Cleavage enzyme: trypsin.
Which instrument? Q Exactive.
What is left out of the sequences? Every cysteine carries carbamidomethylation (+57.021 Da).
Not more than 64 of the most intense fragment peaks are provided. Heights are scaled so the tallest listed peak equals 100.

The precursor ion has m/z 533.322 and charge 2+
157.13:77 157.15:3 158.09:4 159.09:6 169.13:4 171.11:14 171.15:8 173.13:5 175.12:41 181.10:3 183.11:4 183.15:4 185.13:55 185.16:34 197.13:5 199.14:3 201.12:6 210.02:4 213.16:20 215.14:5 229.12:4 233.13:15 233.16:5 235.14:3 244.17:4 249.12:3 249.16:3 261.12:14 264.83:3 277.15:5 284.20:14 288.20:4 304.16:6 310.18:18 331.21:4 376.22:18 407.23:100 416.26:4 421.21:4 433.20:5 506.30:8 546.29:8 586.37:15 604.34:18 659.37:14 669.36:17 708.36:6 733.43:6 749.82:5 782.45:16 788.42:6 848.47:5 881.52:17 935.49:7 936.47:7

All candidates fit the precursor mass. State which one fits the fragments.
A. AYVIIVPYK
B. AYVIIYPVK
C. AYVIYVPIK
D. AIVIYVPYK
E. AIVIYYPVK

D fits best.

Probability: 99%
Peaks accounted for:
a2 157.13
int VP-28 169.13
b2 185.13
int IV-28 185.16
int VP 197.13
int IV 213.16
int PY-28 233.13
int IY-28 249.16
int PY 261.12
int IY 277.15
b3 284.20
y2 310.18
int VIY 376.22
y3 407.23
y4 506.30
y5 669.36
y6 782.45
y7 881.52